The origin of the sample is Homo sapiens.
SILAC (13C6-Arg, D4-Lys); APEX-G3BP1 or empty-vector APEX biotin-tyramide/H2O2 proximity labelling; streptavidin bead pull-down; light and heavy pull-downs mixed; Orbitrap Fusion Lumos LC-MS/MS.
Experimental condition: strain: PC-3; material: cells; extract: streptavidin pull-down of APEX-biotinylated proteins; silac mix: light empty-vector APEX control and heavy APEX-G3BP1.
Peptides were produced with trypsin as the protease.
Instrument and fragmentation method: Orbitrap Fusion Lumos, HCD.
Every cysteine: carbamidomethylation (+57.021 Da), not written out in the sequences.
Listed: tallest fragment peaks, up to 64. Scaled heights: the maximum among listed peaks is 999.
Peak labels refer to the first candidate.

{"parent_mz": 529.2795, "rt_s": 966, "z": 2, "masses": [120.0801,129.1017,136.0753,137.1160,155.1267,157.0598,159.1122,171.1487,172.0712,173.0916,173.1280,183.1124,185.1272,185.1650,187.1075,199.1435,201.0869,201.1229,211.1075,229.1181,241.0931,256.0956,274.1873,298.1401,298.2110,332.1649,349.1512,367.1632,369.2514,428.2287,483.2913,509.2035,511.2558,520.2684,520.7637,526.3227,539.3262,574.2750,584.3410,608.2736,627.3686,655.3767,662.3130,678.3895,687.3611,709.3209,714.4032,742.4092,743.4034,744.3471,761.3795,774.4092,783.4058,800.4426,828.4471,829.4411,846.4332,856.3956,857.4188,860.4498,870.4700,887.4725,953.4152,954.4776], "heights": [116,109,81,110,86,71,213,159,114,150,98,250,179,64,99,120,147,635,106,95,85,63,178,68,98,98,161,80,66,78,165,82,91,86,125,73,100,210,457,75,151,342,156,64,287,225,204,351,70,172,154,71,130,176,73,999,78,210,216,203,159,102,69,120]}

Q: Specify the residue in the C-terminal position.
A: Arginine, R.

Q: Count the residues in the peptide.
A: 10 residues long.

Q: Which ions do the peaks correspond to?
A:
y_1 +R[+10.0083]	185.1272
y_2 +L	298.2110
y_3 +A	369.2514
y_4 +N	483.2913
y_5 +T	584.3410
y_6 +A	655.3767
y_7 +S	742.4092
y_8 +S	829.4411
b_2 +EV	229.1181
b_2-H2O	211.1075
b_3-H2O	298.1401
a_2	201.1229
precursor-NH3(2+)	520.7637

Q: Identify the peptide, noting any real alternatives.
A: EVSSATNALR[+10.0083] (0.99)

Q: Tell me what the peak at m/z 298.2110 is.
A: The identity of the m/z 298.2110 peak is y_2: the last 2 residues (LR), charge 1+.

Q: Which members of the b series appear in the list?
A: b2.

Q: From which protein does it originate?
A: U1 small nuclear ribonucleoprotein A (SNRPA, P09012), residues 61 to 70.

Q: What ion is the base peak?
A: That peak, m/z 829.4411, is y_8: the last 8 residues (SSATNALR), charge 1+.